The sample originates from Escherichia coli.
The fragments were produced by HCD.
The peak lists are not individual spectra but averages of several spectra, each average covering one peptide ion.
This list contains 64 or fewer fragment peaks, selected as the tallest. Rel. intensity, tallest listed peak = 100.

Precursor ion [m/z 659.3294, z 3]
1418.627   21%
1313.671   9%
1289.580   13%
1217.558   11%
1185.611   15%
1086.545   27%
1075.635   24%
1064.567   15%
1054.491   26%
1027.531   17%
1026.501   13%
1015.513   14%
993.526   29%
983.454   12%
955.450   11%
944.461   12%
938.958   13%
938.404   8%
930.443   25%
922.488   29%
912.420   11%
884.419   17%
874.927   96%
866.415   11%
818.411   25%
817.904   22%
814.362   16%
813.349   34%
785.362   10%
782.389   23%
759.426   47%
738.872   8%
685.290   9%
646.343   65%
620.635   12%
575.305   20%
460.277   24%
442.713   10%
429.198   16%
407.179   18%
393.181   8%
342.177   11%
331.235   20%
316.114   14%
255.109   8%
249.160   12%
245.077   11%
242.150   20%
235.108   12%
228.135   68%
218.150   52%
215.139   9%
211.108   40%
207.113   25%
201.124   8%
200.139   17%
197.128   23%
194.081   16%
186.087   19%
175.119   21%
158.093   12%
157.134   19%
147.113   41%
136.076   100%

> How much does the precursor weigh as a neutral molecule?
1974.966 Da, from (m/z − 1.00728) × 3.

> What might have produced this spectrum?
#1 VQNASYQVAAYLADEIAK with a sodium ion in place of a proton (+21.982 Da); the site is not settled (0.99)

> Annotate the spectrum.
| m/z | ion |
|---|---|
| 136.076 | immonium Y |
| 147.113 | y1 |
| 158.093 | internal-NA-CO |
| 186.087 | internal-NA |
| 200.139 | a2 |
| 201.124 | y2-NH3 |
| 207.113 | internal-AY-CO |
| 211.108 | b2-NH3 |
| 218.150 | y2 |
| 228.135 | b2 |
| 235.108 | internal-AY |
| 242.150 | internal-VAA |
| 331.235 | y3 |
| 342.177 | b3 |
| 460.277 | y4 |
| 738.872 | y13++ |
| 782.389 | y14++ |
| 817.904 | y15++ |
| 818.411 | y15++ iso1 |
| 866.415 | y16-NH3++ |
| 874.927 | y16++ |
| 930.443 | y17-NH3++ |
| 938.958 | y17++ |
| 1015.513 | y9 |
| 1086.545 | y10 |
| 1185.611 | y11 |
| 1313.671 | y12 |